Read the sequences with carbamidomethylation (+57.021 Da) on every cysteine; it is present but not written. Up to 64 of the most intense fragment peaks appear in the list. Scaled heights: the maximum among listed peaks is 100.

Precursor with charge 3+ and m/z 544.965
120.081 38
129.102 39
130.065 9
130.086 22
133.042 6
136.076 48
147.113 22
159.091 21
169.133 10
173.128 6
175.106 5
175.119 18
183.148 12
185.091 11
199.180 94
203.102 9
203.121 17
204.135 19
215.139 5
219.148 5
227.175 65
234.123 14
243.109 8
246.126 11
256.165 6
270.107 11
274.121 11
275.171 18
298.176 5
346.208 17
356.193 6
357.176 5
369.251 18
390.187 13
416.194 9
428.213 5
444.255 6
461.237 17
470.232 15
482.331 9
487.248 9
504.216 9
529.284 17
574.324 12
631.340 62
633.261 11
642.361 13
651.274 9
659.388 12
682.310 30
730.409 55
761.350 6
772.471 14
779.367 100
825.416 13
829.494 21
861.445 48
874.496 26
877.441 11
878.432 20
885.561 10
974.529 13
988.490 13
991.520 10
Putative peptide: LLAAICIVPPDGHEK
Est. probability: 0.99
Next best: none close
Modified residues: only the fixed ones; Elemental formula: C73H121N19O21S; Calculated monoisotopic mass: 1631.8705 Da; Share of listed intensity explained: 43%; Backbone bonds with an ion: 9 of 14; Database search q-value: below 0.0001; Observed mass: 1631.873 Da
Annotated peaks: {"y1-H2O": 129.102, "y1-NH3": 130.086, "imm C(cam)": 133.042, "y1": 147.113, "a2": 199.180, "b2": 227.175, "internal LAA": 256.165, "internal PDG": 270.107, "b4": 369.251, "y7^2": 390.187, "internal AAIC": 416.194, "y4": 470.232, "b5": 482.331, "internal PPDGH": 504.216, "internal PPDGHE": 633.261, "b6": 642.361, "y6": 682.310, "y7-H2O": 761.350, "y7": 779.367, "y8": 878.432, "y9": 991.520}

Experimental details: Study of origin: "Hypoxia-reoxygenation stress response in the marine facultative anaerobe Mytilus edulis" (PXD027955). The sample originates from Mytilus edulis. Recorded for this sample: material: digestive gland mitochondria; extract: phosphoprotein enrichment; treatment: hypoxia-reoxygenation (10 min anoxia, 15 min reoxygenation). Enzymatic digestion was performed using trypsin. MS/MS acquired on Q Exactive.